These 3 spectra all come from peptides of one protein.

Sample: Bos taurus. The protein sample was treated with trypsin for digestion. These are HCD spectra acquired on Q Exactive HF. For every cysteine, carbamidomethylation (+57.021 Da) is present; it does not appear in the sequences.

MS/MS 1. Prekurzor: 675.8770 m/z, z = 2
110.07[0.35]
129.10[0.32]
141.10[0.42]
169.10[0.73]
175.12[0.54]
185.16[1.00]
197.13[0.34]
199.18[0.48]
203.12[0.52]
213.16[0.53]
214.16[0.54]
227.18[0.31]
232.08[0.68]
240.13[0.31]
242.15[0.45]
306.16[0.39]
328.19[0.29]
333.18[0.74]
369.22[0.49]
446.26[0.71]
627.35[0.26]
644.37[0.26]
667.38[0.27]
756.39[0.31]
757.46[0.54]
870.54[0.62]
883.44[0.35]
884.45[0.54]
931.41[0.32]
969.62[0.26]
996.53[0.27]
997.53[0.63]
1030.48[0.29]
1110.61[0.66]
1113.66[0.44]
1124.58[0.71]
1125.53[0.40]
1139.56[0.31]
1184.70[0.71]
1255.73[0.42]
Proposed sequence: QLLLQEWAPPR - near certain, 99%
Fragment assignments: y1 at 175.12 | a2 at 214.16 | b2 at 242.15 | y3 at 369.22 | y7 at 883.44 | y8 at 996.53

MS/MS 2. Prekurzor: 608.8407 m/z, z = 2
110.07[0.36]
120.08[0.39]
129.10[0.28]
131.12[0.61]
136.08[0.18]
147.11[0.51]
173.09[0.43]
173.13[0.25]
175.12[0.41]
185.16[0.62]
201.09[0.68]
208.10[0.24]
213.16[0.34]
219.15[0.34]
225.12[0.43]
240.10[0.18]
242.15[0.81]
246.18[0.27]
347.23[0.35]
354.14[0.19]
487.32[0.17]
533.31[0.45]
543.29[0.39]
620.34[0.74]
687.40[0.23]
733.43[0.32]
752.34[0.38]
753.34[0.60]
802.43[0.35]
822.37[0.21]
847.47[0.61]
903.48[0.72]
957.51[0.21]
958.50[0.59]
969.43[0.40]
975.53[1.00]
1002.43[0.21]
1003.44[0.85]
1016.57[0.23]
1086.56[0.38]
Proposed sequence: LQQNLSWTVK - near certain, 99%
Fragment assignments: y1-H2O at 129.10 | y1 at 147.11 | b2-NH3 at 225.12 | b2 at 242.15 | y2 at 246.18 | y3 at 347.23 | y4 at 533.31 | y9-H2O++ at 543.29 | y5 at 620.34 | y6 at 733.43 | y7 at 847.47 | y8-H2O at 957.51 | y8-NH3 at 958.50 | y8 at 975.53 | y9-NH3 at 1086.56
Another precursor seems to contribute: AEITDAEGLGLK [z=2] - b2 at 201.09 | y5 at 487.32 | y7 at 687.40 | y8 at 802.43 | y9 at 903.48 | y10 at 1016.57

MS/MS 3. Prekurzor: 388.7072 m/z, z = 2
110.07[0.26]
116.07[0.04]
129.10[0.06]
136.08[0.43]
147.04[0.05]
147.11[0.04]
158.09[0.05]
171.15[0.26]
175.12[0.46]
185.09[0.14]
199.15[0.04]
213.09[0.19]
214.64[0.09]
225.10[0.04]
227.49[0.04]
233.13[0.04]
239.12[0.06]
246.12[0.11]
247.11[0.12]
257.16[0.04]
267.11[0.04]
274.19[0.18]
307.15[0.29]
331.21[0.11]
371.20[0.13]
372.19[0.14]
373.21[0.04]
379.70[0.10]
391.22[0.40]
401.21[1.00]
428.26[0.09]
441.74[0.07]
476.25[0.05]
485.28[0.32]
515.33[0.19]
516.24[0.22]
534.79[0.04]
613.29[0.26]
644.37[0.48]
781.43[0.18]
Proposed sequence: QYGPGVR - near certain, 98%
Fragment assignments: Y immonium at 136.08 | y1-NH3 at 158.09 | y1 at 175.12 | y4++ at 214.64 | y2-NH3 at 257.16 | y2 at 274.19 | y3 at 331.21 | p-H2O++ at 379.70 | y4 at 428.26 | y5 at 485.28

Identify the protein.
F-box only protein 50 (NCCRP1, G3N3T9).

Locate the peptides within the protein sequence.
QLLLQEWAPPR (56-66), LQQNLSWTVK (131-140), QYGPGVR (221-227).

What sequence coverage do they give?
Sequence coverage: 28/260 residues, 11%.